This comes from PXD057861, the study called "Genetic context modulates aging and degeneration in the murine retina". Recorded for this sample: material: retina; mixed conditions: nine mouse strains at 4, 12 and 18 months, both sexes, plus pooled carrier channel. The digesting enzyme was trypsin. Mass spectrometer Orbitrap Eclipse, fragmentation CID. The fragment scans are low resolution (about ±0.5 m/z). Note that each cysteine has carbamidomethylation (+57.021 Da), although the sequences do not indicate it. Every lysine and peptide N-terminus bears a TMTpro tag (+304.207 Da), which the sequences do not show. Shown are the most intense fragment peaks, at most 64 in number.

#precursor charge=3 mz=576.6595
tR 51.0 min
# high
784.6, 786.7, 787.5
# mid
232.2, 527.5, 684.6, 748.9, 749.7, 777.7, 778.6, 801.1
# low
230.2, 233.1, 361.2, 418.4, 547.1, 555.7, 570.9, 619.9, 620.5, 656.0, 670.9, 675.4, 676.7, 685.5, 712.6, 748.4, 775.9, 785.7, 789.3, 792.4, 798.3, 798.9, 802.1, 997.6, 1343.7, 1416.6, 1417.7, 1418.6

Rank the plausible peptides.
LQEMKEEGR
Est. probability: 99%

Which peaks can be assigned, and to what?
b6++ = 684.6 | b7++ = 748.9 | y6++ = 527.5 | b8++ = 777.7 | y2 = 232.2 | y3 = 361.2 | b5++ = 619.9 | b3 = 675.4 | b1 = 418.4

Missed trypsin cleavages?
The peptide has 1, after K5.